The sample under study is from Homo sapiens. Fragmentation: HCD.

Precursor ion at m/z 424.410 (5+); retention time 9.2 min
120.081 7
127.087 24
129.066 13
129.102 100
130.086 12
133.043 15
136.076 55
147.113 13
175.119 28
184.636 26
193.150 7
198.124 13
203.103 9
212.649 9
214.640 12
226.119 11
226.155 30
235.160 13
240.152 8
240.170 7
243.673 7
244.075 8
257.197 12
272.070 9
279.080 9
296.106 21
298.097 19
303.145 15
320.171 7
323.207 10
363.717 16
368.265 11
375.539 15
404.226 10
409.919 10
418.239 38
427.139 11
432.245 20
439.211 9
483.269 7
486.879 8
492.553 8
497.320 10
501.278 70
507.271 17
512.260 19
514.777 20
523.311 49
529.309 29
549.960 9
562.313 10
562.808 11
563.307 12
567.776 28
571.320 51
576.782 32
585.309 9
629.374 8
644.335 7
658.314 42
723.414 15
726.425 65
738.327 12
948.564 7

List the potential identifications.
{"KKGVTEC[+57.0215]YEC[+57.0215]HPKPTQR": 0.99}

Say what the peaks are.
129.102 (b2(2+)), 133.043 (imm C(cam)), 136.076 (imm Y), 175.119 (y1), 226.155 (int(PK)), 240.170 (b2-17), 257.197 (b2), 298.097 (int(C[+57.0215]H)), 323.207 (int(PKP)), 363.717 (y6(2+)), 404.226 (y3), 427.139 (int(EC[+57.0215]H)), 432.245 (y7(2+)), 439.211 (y10(3+)), 483.269 (y4-18), 492.553 (y11(3+)), 501.278 (y4), 512.260 (y8(2+)), 567.776 (y9-18(2+)), 576.782 (y9(2+)), 629.374 (y5), 658.314 (y10(2+)), 726.425 (y6), 738.327 (y11(2+))

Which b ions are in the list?
b2.

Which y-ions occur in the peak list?
y1, y3, y4, y5, y6, y7, y8, y9, y10 and y11.